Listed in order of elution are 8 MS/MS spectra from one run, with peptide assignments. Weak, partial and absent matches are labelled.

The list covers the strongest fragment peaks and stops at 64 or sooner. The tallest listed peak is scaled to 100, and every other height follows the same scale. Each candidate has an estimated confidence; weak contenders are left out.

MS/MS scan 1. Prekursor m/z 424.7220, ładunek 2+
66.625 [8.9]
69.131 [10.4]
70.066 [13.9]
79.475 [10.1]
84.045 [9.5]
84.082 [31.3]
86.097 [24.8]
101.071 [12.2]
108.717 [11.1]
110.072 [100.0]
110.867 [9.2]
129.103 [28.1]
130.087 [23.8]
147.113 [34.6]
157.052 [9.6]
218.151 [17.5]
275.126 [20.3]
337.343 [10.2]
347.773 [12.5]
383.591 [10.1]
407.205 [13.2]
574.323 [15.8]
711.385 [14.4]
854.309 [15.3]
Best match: HHAEQVK
Match probability: 0.40
Alternatives: HHQALDK (prob. 0.25)
Another sequence also explains some of the peaks.
Fragment assignments, assuming the first: [(84.05, "immonium E-H2O"), (84.08, "immonium K-NH3"), (101.07, "immonium Q"), (110.07, "immonium H"), (129.10, "y1-H2O"), (130.09, "y1-NH3"), (147.11, "y1"), (275.13, "b2"), (574.32, "y5"), (711.39, "y6")]

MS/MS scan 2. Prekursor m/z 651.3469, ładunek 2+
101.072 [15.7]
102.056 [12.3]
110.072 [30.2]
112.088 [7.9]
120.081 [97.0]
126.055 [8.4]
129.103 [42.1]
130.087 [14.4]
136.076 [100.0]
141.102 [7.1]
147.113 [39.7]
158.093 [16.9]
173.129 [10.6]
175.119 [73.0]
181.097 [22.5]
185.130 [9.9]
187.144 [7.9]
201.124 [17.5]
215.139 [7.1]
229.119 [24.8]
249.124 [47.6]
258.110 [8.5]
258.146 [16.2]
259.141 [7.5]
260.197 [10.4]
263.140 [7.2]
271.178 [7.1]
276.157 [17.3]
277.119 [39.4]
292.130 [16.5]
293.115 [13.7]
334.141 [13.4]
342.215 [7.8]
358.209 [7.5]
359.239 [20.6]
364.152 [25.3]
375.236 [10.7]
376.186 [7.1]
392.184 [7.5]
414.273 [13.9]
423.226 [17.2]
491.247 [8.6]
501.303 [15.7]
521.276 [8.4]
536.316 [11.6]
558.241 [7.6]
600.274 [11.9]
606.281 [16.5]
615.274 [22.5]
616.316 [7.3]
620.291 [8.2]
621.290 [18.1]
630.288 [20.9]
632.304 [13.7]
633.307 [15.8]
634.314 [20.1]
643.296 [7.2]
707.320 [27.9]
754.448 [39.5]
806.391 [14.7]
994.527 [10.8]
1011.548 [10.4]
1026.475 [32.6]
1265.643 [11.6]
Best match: unidentified

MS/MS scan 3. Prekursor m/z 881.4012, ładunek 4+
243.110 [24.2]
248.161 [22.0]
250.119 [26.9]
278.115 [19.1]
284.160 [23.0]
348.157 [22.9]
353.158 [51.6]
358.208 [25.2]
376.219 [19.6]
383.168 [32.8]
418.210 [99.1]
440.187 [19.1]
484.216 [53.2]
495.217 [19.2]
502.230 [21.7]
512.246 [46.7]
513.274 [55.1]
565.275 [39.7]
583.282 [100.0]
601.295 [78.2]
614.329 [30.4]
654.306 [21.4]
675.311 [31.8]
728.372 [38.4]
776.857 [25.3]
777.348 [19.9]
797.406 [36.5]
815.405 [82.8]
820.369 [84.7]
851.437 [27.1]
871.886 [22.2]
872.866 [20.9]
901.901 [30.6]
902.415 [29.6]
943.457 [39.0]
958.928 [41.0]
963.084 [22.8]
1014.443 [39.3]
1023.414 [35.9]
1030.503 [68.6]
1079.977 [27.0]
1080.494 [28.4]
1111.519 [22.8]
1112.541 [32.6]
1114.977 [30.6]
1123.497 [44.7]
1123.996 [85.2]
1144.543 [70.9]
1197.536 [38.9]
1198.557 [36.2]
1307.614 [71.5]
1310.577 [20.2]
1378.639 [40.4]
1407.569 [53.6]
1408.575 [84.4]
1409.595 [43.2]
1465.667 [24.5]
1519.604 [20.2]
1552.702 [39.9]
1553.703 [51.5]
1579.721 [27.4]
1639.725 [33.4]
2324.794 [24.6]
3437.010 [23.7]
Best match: no confident match

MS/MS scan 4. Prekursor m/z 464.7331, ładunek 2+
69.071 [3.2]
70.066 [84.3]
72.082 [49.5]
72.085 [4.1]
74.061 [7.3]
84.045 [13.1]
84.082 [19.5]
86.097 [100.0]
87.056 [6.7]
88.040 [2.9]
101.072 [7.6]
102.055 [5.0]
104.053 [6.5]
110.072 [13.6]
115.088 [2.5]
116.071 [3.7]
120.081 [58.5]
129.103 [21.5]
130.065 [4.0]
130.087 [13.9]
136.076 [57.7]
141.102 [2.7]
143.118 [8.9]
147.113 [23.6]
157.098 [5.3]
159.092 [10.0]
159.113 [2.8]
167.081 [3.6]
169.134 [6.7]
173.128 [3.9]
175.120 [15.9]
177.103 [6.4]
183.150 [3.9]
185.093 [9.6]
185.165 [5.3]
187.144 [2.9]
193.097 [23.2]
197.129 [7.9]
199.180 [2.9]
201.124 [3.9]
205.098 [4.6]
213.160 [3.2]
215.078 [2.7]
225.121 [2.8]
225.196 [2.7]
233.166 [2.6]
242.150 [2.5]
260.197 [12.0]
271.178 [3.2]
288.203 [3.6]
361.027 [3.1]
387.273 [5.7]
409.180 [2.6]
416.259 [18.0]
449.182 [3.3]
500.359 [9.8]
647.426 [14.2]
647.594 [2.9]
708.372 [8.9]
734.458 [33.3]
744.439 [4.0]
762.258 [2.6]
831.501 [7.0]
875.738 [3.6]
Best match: no confident match

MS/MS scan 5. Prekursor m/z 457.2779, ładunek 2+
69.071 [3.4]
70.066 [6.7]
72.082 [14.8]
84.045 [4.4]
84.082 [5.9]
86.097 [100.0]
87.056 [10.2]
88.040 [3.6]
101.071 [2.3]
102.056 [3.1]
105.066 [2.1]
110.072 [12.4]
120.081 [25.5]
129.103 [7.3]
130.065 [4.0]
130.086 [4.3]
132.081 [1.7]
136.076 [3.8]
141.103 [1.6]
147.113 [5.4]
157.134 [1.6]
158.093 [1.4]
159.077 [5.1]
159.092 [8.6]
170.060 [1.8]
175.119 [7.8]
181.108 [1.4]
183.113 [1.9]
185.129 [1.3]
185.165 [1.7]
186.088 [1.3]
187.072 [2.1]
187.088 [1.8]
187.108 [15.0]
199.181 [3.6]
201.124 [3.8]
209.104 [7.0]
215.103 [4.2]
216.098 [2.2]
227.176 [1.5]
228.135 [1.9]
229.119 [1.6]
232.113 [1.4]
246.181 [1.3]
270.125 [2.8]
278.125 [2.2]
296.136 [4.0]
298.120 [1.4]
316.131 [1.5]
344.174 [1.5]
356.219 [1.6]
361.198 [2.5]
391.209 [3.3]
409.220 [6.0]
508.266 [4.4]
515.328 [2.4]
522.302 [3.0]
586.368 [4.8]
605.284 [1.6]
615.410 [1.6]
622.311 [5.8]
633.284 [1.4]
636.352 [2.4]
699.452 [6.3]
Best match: DVLANLLR
Match probability: 0.55
Alternatives: none close
Fragment assignments: [(72.08, "immonium V"), (86.10, "immonium L/I"), (87.06, "immonium N"), (88.04, "a1"), (157.13, "LA-CO internal"), (158.09, "y1-NH3"), (175.12, "y1"), (185.13, "LA internal"), (186.09, "AN internal"), (187.11, "a2"), (199.18, "LL-CO internal"), (215.10, "b2"), (227.18, "LL internal"), (228.14, "NL internal"), (515.33, "y4"), (586.37, "y5"), (699.45, "y6")]

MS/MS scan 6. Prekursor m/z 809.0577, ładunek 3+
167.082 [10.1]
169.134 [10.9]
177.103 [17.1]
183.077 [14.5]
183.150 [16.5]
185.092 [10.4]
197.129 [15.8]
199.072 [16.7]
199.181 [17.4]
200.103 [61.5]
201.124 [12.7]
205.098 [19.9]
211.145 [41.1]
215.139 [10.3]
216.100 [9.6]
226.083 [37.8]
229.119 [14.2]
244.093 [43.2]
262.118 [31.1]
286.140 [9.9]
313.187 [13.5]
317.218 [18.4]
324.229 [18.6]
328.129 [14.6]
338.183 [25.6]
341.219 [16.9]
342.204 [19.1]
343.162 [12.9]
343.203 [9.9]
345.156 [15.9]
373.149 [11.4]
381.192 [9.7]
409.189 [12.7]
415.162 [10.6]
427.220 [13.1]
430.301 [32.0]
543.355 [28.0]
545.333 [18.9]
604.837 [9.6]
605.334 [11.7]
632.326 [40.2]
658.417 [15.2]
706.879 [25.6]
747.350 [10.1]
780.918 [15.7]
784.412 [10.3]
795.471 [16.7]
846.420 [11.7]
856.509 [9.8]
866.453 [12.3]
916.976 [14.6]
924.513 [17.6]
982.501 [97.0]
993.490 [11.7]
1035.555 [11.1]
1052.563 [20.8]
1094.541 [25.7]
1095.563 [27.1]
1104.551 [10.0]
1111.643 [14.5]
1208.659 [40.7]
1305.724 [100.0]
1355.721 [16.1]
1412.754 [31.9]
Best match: unidentified
A peptide near this m/z would explain some peaks: ENFSDTGNFGFGVQEHIDLGIK, charge 3, m/z 808.73; its peaks: b2 244.09, y3 317.22, y4 430.30, y5 545.33, y6 658.42, y7 795.47, y8 924.51, y11 1208.66, y13 1412.75

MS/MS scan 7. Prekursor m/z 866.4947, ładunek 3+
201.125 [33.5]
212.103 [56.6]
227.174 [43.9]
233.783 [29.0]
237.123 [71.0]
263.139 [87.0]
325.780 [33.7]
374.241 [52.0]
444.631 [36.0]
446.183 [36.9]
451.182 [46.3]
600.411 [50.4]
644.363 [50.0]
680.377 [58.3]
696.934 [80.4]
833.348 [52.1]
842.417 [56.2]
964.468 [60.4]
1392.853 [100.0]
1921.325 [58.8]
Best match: TYDAESLAIAGLPNVQQLILLLNK
Match probability: 0.60
Alternatives: none close
Fragment assignments: [(201.13, "SL internal"), (212.10, "PN internal"), (227.17, "LI internal"), (237.12, "a2"), (374.24, "y3"), (451.18, "b4"), (600.41, "y5"), (680.38, "PNVQQL internal"), (696.93, "y12 2+"), (964.47, "b9"), (1392.85, "y12")]

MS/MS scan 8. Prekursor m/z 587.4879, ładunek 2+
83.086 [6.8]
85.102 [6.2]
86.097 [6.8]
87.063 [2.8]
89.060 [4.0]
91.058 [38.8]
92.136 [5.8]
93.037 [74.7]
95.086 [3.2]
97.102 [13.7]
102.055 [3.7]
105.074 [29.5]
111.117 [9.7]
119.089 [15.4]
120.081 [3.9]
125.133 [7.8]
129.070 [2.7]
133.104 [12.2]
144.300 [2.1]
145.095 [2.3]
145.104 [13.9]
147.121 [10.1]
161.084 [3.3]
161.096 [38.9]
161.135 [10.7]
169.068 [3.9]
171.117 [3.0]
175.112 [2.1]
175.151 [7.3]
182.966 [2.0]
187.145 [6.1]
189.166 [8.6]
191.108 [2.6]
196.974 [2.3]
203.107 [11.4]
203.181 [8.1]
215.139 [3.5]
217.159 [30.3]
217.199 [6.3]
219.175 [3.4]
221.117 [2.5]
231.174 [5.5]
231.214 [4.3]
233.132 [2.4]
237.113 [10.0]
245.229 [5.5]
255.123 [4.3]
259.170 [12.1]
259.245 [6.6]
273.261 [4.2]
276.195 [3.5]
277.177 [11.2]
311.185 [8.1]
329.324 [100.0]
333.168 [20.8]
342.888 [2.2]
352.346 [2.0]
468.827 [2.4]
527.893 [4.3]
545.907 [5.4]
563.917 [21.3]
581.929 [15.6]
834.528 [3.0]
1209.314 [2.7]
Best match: unknown

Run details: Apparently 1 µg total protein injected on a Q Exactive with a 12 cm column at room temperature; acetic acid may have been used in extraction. The peptides result from digestion with trypsin. The method of fragmentation was HCD.